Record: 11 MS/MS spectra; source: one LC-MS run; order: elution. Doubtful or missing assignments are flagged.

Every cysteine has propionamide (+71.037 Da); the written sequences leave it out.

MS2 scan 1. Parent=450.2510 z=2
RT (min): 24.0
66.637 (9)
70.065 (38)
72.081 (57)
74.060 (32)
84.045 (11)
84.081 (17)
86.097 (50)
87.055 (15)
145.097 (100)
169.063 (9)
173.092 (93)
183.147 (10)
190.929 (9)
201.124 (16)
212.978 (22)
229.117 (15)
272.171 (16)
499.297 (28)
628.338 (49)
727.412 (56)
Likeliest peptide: TAVENLPR [90%]
Elemental formula: C38H66N12O13; Mass error: +0.2 ppm; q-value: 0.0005
Identified fragments: y2 = 272.171; y4 = 499.297; y6 = 727.412; b2 = 173.092; b6 = 628.338; a1 = 74.060; a2 = 145.097; int. VE-CO = 201.124; int. VE = 229.117; imm P = 70.065; imm V = 72.081; imm E-H2O = 84.045; imm L/I = 86.097; imm N = 87.055

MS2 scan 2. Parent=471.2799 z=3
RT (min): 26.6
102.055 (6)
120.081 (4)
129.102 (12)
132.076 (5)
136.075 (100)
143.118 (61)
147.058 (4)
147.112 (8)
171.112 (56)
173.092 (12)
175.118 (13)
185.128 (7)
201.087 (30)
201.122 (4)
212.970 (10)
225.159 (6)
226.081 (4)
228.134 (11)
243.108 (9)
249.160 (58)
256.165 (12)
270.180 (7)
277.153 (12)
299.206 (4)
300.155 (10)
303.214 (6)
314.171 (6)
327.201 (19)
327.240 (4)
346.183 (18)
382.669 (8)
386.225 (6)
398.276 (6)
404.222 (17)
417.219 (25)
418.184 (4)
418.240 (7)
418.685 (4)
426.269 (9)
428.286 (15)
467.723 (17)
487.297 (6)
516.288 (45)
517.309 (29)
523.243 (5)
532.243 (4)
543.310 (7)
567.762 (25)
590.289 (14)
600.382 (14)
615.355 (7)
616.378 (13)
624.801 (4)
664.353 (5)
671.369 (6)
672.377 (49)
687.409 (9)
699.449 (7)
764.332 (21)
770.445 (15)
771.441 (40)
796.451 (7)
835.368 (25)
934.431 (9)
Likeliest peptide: KKIEPEAVLQTR [90%]
Elemental formula: C62H110N18O19; Mass error: -1.1 ppm; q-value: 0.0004
Identified fragments: y1 = 175.118; y3 = 404.222; y4 = 517.309; y5 = 616.378; y6 = 687.409; b2(2+) = 129.102; b7 = 796.451; imm E = 102.055
Looks chimeric with: AVVGVVAGGGR (2+, m/z 471.28): b2 = 171.112; b3 = 270.180; b4 = 327.201; y4 = 346.183; y5 = 417.219; b5 = 426.269; y6 = 516.288; y7 = 615.355; y8 = 672.377; y9 = 771.441

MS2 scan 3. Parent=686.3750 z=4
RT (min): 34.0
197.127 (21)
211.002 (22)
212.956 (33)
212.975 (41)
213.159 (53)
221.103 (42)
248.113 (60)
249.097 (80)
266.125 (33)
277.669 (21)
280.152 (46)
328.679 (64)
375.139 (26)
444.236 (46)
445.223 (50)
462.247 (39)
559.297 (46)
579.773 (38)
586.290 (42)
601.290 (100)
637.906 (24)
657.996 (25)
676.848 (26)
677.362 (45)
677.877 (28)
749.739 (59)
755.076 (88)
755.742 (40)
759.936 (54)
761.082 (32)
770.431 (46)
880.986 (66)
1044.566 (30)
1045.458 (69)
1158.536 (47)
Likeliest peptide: QHPVPPPTQNQNQVRPAGAPGPLTLK [60%] / something unlisted [40%]
Identified fragments: y15(2+) = 759.936; y17(2+) = 880.986; y22(3+) = 761.082; b2 = 266.125; b4 = 462.247; b5 = 559.297; b5(2+) = 280.152; b6(2+) = 328.679; b2-H2O = 248.113; b2-NH3 = 249.097; b4-H2O = 444.236; b4-NH3 = 445.223

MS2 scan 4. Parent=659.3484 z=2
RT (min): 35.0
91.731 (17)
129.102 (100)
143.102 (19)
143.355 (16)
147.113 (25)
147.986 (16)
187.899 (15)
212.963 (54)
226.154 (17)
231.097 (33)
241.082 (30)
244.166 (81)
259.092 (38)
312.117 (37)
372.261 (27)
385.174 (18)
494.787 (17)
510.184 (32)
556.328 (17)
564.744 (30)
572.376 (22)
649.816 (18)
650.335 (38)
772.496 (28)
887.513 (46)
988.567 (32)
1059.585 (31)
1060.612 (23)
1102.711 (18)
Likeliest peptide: EEATDLSSLKPK [99%]
Elemental formula: C56H96N14O22; Mass error: -0.1 ppm; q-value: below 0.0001
Identified fragments: y1 = 147.113; y2 = 244.166; y3 = 372.261; y5 = 572.376; y7 = 772.496; y8 = 887.513; y9 = 988.567; y9(2+) = 494.787; b2 = 259.092; y1-H2O = 129.102; y2-H2O = 226.154; b2-H2O = 241.082; b3-H2O = 312.117; a2 = 231.097

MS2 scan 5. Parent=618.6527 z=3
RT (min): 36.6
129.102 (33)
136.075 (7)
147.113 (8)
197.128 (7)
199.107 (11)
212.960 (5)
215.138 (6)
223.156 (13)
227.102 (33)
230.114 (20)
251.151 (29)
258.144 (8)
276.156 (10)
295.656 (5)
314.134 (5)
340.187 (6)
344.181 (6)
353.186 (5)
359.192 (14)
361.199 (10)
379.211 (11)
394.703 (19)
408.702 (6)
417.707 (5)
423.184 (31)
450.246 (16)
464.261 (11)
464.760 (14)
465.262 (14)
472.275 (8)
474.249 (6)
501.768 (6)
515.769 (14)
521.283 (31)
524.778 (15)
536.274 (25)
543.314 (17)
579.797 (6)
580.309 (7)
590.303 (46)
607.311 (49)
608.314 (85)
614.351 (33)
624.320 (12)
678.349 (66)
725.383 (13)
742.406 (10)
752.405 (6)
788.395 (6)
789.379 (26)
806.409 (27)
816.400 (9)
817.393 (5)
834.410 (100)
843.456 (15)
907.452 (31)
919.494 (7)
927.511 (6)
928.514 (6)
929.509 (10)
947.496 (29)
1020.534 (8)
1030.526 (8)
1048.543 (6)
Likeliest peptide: HLQAASPELTQAAIM[+15.9949]EK [99%]
Elemental formula: C79H132N22O27S; Mass error: +0.5 ppm; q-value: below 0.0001
Identified fragments: y1 = 147.113; y2 = 276.156; y3 = 423.184; y4 = 536.274; y5 = 607.311; y6 = 678.349; y7 = 806.409; y8 = 907.452; y9 = 1020.534; b2 = 251.151; b3 = 379.211; b4 = 450.246; b5 = 521.283; b6 = 608.314; b7(2+) = 353.186; b8 = 834.410; b8(2+) = 417.707; b9 = 947.496; b9(2+) = 474.249; b10 = 1048.543; b10(2+) = 524.778; b12(2+) = 624.320; y1-H2O = 129.102; y2-H2O = 258.144; y3-CH4SO = 359.192; y4-CH4SO = 472.275; y5-CH4SO = 543.314; y6-CH4SO = 614.351; y7-CH4SO = 742.406; y7-H2O = 788.395; y7-NH3 = 789.379; y7-H2O(2+) = 394.703; y8-CH4SO = 843.456; y9-H2O(2+) = 501.768; b3-H2O = 361.199; b6-H2O = 590.303; b6-H2O(2+) = 295.656; b7-H2O(2+) = 344.181; b8-H2O = 816.400; b8-NH3 = 817.393; b8-H2O(2+) = 408.702; b10-H2O = 1030.526; b10-H2O(2+) = 515.769; b11-H2O(2+) = 579.797; a2 = 223.156; a9 = 919.494; int. LT-H2O = 197.128; int. PE-CO = 199.107; int. LT = 215.138; int. PE = 227.102; int. TQ = 230.114; int. SPE = 314.134; int. PEL = 340.187

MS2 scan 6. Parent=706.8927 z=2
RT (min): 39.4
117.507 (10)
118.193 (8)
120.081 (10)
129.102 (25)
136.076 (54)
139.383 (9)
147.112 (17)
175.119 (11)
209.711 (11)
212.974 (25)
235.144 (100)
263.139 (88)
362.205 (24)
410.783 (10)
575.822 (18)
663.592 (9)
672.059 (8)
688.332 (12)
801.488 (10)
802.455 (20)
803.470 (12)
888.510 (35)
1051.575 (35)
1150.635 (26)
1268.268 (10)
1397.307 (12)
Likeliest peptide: YVVYSGLENIKK [90%]
Elemental formula: C66H105N15O19; Mass error: -0.2 ppm; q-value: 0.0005
Identified fragments: y1 = 147.112; y7 = 801.488; y8 = 888.510; y9 = 1051.575; y10 = 1150.635; y10(2+) = 575.822; b2 = 263.139; b3 = 362.205; y1-H2O = 129.102; a2 = 235.144; imm Y = 136.076

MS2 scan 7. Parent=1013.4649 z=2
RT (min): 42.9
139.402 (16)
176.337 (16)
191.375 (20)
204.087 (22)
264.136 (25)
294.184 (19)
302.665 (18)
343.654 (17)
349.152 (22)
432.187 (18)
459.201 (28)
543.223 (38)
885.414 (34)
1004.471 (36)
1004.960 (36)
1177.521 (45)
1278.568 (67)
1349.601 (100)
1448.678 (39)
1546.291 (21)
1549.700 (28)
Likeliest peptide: QYGQTVATYESCSTAAFK [90%]
Elemental formula: C88H132N22O31S; Mass error: +0.1 ppm; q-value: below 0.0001
Identified fragments: y2 = 294.184; y8 = 885.414; y10 = 1177.521; y11 = 1278.568; y12 = 1349.601; y13 = 1448.678; y14 = 1549.700; b3 = 349.152; b4-H2O = 459.201; a2 = 264.136; precursor-H2O(2+) = 1004.471; precursor-NH3(2+) = 1004.960

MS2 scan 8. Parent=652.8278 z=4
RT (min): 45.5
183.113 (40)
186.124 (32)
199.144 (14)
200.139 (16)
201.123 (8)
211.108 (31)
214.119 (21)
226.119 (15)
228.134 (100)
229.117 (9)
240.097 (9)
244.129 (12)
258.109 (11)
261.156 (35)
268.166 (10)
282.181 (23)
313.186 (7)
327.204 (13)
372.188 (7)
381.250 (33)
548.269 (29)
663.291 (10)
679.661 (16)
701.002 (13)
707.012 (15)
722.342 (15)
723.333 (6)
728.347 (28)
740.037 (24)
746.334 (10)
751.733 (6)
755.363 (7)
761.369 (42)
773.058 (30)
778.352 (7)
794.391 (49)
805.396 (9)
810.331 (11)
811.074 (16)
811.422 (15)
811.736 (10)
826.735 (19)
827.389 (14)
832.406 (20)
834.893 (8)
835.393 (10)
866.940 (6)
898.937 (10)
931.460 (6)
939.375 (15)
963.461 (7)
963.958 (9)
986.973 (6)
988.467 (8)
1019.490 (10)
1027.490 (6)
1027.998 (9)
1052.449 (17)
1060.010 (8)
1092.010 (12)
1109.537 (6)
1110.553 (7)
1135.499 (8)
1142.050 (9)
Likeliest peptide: LNVVEQEKIDKLM[+15.9949]IEM[+15.9949]DGTENK [99%]
Elemental formula: C109H186N28O41S2; Mass error: +1.9 ppm; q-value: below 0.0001
Identified fragments: y2 = 261.156; y5 = 548.269; y6 = 663.291; y7 = 810.331; y8 = 939.375; y9 = 1052.449; y13(2+) = 778.352; y14(2+) = 834.893; y15(2+) = 898.937; y16(2+) = 963.461; y17(2+) = 1027.490; y18(2+) = 1092.010; y18(3+) = 728.347; y19(3+) = 761.369; y20(3+) = 794.391; y21(3+) = 832.406; b2 = 228.134; b3 = 327.204; y2-NH3 = 244.129; y3-H2O = 372.188; y7-CH4SO = 746.334; y10-CH4SO = 1135.499; y15-CH4SO(2+) = 866.940; y16-CH4SO(2+) = 931.460; y18-CH4SO(2+) = 1060.010; b2-NH3 = 211.108; a2 = 200.139; int. NV-CO = 186.124; int. VV = 199.144; int. VE-CO = 201.123; int. NV = 214.119; int. VE = 229.117; int. EQ-H2O = 240.097; int. EQ = 258.109; int. NVV = 313.186; y14(2+) 13C = 835.393; y16(2+) 13C = 963.958; y17(2+) 13C = 1027.998

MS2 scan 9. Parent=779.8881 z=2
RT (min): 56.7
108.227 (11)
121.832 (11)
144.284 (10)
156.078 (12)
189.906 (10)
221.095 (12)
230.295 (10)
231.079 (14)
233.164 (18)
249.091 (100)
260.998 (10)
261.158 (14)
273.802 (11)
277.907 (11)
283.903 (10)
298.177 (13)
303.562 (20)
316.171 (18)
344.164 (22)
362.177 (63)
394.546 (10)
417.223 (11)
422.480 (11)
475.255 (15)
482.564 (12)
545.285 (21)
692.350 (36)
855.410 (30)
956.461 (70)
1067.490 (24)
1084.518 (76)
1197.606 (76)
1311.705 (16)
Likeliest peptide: M[+15.9949]TILQTYFQQNR [99%]
Elemental formula: C68H107N19O21S; Mass error: +0.4 ppm; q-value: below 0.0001
Identified fragments: y3 = 417.223; y4 = 545.285; y5 = 692.350; y6 = 855.410; y7 = 956.461; y8 = 1084.518; y9 = 1197.606; b2 = 249.091; b3 = 362.177; b4 = 475.255; y8-NH3 = 1067.490; b2-H2O = 231.079; b3-CH4SO = 298.177; b3-H2O = 344.164; a2 = 221.095

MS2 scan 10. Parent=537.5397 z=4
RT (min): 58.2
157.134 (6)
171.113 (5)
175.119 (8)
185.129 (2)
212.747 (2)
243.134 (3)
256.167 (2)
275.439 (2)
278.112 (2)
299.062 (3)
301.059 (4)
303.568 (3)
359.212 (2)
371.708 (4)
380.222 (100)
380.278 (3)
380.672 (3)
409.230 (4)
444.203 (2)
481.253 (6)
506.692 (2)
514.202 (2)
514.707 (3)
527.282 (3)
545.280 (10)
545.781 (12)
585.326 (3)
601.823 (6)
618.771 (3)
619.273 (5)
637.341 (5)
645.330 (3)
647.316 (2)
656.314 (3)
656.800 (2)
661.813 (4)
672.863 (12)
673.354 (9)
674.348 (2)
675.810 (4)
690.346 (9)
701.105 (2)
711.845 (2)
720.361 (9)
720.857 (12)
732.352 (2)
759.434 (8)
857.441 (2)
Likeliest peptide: VALENYLAALQSDPPRPHR [99%]
Elemental formula: C95H151N29O28; Mass error: +0.6 ppm; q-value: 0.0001
Identified fragments: y1 = 175.119; y3 = 409.230; y6 = 759.434; y6(2+) = 380.222; y8(2+) = 481.253; y9(2+) = 545.280; y10(2+) = 601.823; y11(2+) = 637.341; y12(2+) = 672.863; b2 = 171.113; b5 = 527.282; b6 = 690.346; y6-NH3(2+) = 371.708; b8-NH3 = 857.441; int. AL-CO = 157.134; int. AL = 185.129; int. LE = 243.134; int. LAA = 256.167; int. NY = 278.112; int. PPRPH = 585.326; y9(2+) 13C = 545.781

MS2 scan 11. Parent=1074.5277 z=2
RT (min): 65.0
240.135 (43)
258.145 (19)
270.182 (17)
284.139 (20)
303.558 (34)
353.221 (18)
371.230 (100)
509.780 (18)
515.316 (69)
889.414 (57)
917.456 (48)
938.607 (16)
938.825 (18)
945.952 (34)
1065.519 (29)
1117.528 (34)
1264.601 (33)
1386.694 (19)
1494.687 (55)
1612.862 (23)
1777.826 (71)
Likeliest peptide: EKLPWTEFAESAEDGPTIK [90%]
Elemental formula: C97H146N22O33; Mass error: -0.7 ppm; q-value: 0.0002
Identified fragments: y5 = 515.316; y9 = 917.456; y11 = 1117.528; y12 = 1264.601; y14 = 1494.687; y16 = 1777.826; y16(2+) = 889.414; y17(2+) = 945.952; b2 = 258.145; b3 = 371.230; b2-H2O = 240.135; b3-H2O = 353.221; precursor-H2O(2+) = 1065.519; int. PW = 284.139

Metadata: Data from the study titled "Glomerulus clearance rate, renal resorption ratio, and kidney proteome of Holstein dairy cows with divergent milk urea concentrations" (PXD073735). The analysed material came from Bos taurus. The sample: strain: German Holstein; material: kidney cortex and medulla; medium: total mixed ration, 15% crude protein. Protease: trypsin. These spectra were measured on Q Exactive HF.